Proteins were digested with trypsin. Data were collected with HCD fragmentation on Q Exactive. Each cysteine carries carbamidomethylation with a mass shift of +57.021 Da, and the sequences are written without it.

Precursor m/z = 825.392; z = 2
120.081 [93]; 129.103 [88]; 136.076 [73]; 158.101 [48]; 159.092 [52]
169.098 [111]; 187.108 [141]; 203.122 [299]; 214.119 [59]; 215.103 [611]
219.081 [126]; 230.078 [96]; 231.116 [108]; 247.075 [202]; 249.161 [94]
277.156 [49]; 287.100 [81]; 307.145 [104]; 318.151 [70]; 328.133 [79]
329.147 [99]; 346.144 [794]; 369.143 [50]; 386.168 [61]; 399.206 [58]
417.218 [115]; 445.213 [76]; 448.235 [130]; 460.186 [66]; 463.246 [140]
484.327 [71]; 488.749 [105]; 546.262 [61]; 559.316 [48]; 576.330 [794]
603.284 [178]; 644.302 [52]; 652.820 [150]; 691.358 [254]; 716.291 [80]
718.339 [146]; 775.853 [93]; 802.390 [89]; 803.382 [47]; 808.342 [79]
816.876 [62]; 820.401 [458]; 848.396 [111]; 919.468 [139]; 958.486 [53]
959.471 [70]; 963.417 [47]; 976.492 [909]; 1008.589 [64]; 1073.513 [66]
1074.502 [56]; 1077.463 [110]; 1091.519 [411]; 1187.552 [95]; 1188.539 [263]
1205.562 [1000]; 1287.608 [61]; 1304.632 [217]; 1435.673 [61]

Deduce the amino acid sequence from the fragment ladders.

At charge 2+, a precursor m/z of 825.392 gives a neutral mass of 1648.769 Da.

y series read C-terminus first; origin at water plus a proton (19.018):
y2 307.145: +288.127 = possibly C(+57.02) + K (order not shown)
y3 463.246: +156.101 = R
y4 576.330: +113.084 = L/I
y5 691.358: +115.028 = D
y6 820.401: +129.043 = E
y7 919.468: +99.067 = V
y8 976.492: +57.024 = G
y9 1091.519: +115.027 = D
y10 1205.562: +114.043 = N
y11 1304.632: +99.070 = V
y12 1435.673: +131.041 = M
MH+ exceeds the last y ion by 214.10, corresponding to possibly D + V (order not shown)

b series | from N-terminus | start H+ (1.007):
b2 215.103: +214.096 = possibly D + V (order not shown)
b3 346.144: +131.041 = M
b4 445.213: +99.069 = V

These steps get as far as [214.096]MVNDGVEDLR[288.127], leaving the gaps open. Mass does not tell L from I, so L stands for either.

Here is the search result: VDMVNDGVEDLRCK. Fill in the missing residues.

214.096 Da is VD, whose residues add up to 214.095.
288.127 Da is C(+57.02)K, whose residues add up to 288.126.
Whole peptide: calculated 1648.755 Da, measured 1648.769.

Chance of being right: 0.90
Peak identities:
* 307.145 = y2+
* 463.246 = y3+
* 576.330 = y4+
* 691.358 = y5+
* 820.401 = y6+
* 919.468 = y7+
* 976.492 = y8+
* 488.749 = y8++
* 1091.519 = y9+
* 546.262 = y9++
* 1205.562 = y10+
* 603.284 = y10++
* 1304.632 = y11+
* 652.820 = y11++
* 1435.673 = y12+
* 718.339 = y12++
* 775.853 = y13++
* 215.103 = b2+
* 346.144 = b3+
* 445.213 = b4+
* 129.103 = y1-H2O+
* 802.390 = y6-H2O+
* 803.382 = y6-NH3+
* 958.486 = y8-H2O+
* 959.471 = y8-NH3+
* 1073.513 = y9-H2O+
* 1074.502 = y9-NH3+
* 1187.552 = y10-H2O+
* 1188.539 = y10-NH3+
* 1287.608 = y11-NH3+
* 644.302 = y11-NH3++
* 328.133 = b3-H2O+
* 187.108 = a2+
* 318.151 = a3+
* 417.218 = a4+
* 816.876 = parent-NH3++
* 203.122 = int(MV-CO)
* 214.119 = int(VN)
* 219.081 = int(DM-CO)
* 230.078 = int(ND)
* 231.116 = int(MV)
* 247.075 = int(DM)
* 287.100 = int(NDG)
* 329.147 = int(VND)
* 386.168 = int(VNDG)
* 460.186 = int(DMVN)